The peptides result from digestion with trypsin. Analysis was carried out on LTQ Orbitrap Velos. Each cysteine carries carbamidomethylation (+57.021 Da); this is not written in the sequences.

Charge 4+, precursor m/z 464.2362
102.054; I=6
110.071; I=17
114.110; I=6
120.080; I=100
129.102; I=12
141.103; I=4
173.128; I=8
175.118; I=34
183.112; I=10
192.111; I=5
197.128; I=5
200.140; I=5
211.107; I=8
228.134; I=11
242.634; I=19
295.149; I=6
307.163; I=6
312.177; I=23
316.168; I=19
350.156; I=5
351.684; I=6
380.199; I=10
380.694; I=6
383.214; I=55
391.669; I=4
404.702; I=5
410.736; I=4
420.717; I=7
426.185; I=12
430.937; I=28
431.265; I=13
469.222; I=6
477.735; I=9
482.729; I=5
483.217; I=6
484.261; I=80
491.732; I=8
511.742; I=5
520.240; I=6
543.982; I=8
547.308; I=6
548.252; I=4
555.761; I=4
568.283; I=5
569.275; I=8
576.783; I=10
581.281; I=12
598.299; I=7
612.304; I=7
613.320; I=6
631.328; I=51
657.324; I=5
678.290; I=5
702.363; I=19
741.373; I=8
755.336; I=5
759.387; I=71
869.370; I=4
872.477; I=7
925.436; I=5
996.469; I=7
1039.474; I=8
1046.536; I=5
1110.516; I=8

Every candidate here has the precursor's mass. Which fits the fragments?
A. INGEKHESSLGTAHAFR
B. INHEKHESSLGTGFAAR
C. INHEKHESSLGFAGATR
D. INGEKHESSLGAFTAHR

Final answer: D, INGEKHESSLGAFTAHR.

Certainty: 0.99
Fragment annotation: E immonium (102.054) | H immonium (110.071) | F immonium (120.080) | y(1) (175.118) | y(3)²⁺ (192.111) | a(2) (200.140) | b(2)-NH3 (211.107) | b(2) (228.134) | y(4)²⁺ (242.634) | y(2)-NH3 (295.149) | y(5)-H2O²⁺ (307.163) | y(2) (312.177) | y(5)²⁺ (316.168) | y(6)²⁺ (351.684) | y(7)²⁺ (380.199) | y(3) (383.214) | b(7)²⁺ (404.702) | b(9)-H2O²⁺ (482.729) | b(9)-NH3²⁺ (483.217) | y(4) (484.261) | b(9)²⁺ (491.732) | b(11)²⁺ (576.783) | b(12)²⁺ (612.304) | y(5)-H2O (613.320) | y(5) (631.328) | y(6) (702.363) | y(7)-H2O (741.373) | y(7) (759.387) | y(8) (872.477) | y(10) (1046.536)